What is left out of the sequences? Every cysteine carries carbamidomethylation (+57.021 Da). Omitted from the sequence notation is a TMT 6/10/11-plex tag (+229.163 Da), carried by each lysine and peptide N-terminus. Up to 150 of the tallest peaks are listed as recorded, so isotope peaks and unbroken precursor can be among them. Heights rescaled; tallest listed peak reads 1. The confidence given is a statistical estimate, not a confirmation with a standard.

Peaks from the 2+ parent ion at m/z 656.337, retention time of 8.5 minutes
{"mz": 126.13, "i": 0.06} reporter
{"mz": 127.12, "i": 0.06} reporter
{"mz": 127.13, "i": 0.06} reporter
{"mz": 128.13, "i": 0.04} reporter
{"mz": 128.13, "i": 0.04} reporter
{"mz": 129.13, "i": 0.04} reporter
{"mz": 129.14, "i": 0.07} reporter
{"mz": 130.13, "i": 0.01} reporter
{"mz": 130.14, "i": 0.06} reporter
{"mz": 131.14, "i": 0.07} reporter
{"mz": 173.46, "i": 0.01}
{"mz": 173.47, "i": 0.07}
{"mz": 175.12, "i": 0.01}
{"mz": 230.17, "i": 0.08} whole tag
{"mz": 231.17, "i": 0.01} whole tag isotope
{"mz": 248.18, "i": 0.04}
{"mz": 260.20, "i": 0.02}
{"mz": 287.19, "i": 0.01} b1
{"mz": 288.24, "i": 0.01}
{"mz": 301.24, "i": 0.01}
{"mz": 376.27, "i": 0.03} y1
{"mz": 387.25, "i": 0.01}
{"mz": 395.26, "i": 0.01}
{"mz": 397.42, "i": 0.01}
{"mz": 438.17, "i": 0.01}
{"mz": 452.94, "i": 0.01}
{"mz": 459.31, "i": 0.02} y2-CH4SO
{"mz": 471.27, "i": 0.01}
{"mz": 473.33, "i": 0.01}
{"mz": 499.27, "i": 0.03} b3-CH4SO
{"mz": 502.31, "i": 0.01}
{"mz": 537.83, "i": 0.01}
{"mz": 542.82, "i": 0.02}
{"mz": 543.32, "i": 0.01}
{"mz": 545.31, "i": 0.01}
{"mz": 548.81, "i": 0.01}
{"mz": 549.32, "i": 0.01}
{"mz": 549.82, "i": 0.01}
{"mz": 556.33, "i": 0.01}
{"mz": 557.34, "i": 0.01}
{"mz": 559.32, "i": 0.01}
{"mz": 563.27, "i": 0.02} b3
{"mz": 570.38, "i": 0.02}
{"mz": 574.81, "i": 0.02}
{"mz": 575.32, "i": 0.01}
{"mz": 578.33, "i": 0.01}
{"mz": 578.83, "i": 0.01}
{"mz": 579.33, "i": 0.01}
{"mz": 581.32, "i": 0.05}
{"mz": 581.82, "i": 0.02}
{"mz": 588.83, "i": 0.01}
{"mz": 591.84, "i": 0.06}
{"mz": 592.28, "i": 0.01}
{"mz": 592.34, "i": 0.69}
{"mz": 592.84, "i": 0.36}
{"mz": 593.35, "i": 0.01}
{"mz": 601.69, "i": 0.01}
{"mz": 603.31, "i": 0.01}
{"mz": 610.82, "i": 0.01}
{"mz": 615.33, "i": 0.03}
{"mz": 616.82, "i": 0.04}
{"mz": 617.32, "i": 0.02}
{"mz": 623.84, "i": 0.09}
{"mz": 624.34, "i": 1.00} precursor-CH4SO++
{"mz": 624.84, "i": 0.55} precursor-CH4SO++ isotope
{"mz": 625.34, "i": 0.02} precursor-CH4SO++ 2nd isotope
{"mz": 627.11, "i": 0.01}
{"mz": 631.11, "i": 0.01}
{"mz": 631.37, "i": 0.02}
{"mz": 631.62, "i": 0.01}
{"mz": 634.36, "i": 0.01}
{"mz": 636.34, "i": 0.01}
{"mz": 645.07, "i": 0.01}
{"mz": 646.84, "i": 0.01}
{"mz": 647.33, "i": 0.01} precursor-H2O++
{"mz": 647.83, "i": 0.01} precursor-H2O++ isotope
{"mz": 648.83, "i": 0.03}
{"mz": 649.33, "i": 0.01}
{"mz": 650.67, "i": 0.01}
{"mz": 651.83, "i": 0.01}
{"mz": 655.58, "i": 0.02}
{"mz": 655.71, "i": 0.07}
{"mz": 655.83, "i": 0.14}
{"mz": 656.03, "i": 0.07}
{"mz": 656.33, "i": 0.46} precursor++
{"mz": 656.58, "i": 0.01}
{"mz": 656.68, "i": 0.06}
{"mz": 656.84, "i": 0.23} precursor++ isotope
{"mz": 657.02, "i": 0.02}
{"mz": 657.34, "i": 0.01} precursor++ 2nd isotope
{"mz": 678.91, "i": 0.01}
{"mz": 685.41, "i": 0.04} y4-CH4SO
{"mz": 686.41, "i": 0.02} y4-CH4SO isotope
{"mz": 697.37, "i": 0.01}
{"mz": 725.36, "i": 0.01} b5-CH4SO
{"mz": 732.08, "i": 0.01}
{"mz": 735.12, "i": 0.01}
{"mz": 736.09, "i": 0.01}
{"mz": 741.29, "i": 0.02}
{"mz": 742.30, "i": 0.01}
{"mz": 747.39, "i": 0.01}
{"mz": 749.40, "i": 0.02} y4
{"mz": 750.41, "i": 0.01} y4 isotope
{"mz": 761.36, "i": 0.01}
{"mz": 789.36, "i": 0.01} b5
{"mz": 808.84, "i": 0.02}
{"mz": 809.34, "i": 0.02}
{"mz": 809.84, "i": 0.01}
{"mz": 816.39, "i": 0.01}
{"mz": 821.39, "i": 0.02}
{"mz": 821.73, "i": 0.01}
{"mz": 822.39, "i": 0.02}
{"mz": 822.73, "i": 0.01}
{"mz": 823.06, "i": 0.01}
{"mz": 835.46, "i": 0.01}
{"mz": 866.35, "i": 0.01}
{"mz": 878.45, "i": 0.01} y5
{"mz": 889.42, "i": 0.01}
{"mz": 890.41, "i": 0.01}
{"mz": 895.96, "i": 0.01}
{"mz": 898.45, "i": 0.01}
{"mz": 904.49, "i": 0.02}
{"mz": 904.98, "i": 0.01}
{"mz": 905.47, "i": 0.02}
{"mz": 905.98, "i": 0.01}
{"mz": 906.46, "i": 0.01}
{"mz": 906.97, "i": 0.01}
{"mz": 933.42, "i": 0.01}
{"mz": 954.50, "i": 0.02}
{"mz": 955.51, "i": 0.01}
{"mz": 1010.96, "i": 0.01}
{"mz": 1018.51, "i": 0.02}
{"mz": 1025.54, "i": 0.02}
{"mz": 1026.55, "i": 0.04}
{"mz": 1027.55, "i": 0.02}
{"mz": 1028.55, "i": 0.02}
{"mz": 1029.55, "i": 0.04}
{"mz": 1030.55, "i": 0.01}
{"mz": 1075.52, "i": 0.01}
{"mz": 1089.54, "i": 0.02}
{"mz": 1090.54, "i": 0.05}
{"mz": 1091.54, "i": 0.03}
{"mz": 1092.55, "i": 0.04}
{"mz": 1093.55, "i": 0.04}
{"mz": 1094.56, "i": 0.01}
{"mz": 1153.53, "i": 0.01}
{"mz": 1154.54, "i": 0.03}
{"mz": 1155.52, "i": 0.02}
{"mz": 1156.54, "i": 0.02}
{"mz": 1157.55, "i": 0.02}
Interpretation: GM[Oxidation]EPEM[Oxidation]K, 90%
Formula: C49[13C]8H96N10[15N]2O18S2; Share of listed intensity explained: 49%; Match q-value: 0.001; Source protein: Rab GDP dissociation inhibitor (CTHT_0029670, G0S8F2); Observed mass: 1310.659 Da; Stretches of unproven order: P4-E5

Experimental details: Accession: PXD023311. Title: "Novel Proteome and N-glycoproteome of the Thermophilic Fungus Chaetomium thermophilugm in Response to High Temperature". Source organism: Thermochaetoides thermophila. Proteolysis: trypsin. How were the spectra acquired? On Q Exactive Plus, using HCD.